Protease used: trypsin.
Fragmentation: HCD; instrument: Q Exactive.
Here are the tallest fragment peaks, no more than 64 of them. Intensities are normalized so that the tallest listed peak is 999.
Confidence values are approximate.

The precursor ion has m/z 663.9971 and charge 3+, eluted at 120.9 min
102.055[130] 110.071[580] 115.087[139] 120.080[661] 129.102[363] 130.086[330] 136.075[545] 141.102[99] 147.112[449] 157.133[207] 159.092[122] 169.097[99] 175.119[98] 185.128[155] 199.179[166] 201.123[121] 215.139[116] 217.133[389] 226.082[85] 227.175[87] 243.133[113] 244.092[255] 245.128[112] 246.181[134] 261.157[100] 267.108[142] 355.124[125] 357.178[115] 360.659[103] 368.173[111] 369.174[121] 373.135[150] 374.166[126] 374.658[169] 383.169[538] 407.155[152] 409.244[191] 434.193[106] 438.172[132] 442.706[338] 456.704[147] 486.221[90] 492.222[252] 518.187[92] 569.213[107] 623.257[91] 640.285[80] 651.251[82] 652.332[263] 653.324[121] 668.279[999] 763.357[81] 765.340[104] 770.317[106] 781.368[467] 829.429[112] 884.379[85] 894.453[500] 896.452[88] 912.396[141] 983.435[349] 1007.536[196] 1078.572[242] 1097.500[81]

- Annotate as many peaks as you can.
  147.11 -> y(1), 246.18 -> y(2), 409.24 -> y(3), 652.33 -> y(5), 781.37 -> y(6), 894.45 -> y(7), 1007.54 -> y(8), 1078.57 -> y(9), 368.17 -> b(3), 668.28 -> b(6), 765.34 -> b(7), 383.17 -> b(7)^2, 912.40 -> b(8), 456.70 -> b(8)^2, 983.44 -> b(9), 492.22 -> b(9)^2, 129.10 -> y(1)-H2O, 130.09 -> y(1)-NH3, 763.36 -> y(6)-H2O, 651.25 -> b(6)-NH3, 374.17 -> b(7)-H2O^2, 374.66 -> b(7)-NH3^2, 640.29 -> a(6), 157.13 -> internal AI-CO, 185.13 -> internal AI, 199.18 -> internal IL-CO, 215.14 -> internal LE-CO, 217.13 -> internal PF-CO, 226.08 -> internal EN-H2O, 227.18 -> internal IL, 243.13 -> internal LE, 244.09 -> internal EN, 245.13 -> internal PF, 267.11 -> internal HE, 355.12 -> internal ENE-H2O, 357.18 -> internal LEN, 373.14 -> internal ENE, 407.16 -> internal NEY, 438.17 -> internal HEGN, 102.06 -> E immonium, 110.07 -> H immonium, 120.08 -> F immonium, 136.08 -> Y immonium

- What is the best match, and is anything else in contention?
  {"VMHEGNPFAILENEYVK": "99%"}

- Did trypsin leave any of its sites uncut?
  It has none.

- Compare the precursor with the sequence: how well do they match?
  The m/z calculates to 663.9961, so the error is +1.4 ppm.

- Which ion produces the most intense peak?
  That peak, m/z 668.279, is b(6): the first 6 residues (VMHEGN), charge 1+.